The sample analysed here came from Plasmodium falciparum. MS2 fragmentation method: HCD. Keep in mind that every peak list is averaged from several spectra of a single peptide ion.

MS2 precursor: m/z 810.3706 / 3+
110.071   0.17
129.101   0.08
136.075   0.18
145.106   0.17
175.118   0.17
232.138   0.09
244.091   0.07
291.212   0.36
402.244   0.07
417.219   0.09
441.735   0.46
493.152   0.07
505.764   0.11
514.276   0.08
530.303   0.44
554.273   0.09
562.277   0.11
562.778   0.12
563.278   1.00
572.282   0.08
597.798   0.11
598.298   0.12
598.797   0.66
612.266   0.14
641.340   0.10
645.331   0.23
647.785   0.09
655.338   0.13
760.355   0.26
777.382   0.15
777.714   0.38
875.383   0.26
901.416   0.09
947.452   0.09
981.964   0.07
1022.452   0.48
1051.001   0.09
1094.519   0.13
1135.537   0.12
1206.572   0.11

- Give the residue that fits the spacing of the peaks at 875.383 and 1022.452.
  That is a gap of 147.069, so it matches phenylalanine (F) (residue mass 147.068).

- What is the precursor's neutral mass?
  The neutral mass is 2428.090 Da, from (m/z − 1.00728) × 3.

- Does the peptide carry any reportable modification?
  Yes, list an iTRAQ 4-plex tag on the N-terminus, phosphorylation on S3 and an iTRAQ 4-plex tag on K4.

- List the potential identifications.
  {"(+144.10)-SHS(+79.97)K(+144.10)GDQDAIFDDDIQNR": 0.85, "(+144.10)-S(+79.97)HSK(+144.10)GDQDAIFDDDIQNR": 0.10}

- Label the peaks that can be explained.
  {"y1": 175.118, "y3": 417.219, "y4": 530.303, "y5": 645.331, "y6": 760.355, "y7": 875.383, "y8": 1022.452, "y9": 1135.537, "y10": 1206.572, "y15++": 947.452, "b1": 232.138, "b8++": 612.266, "b9++": 647.785, "y16-H3PO4++": 981.964, "b6-H3PO4++": 441.735, "b7-H3PO4++": 505.764, "b8-H3PO4++": 563.278, "b9-H3PO4++": 598.797, "b10-H3PO4++": 655.338, "b14-H3PO4++": 901.416, "parent-H3PO4+++": 777.714, "internal DQ": 244.091, "internal FDDD": 493.152, "imm. H": 110.071, "intact tag": 145.106}

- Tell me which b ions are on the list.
  b1, b8 and b9.

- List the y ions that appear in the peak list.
  y1, y3, y4, y5, y6, y7, y8, y9, y10 and y15.

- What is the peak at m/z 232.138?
  It is b1 at m/z 232.138: the first residue (S), charge 1+.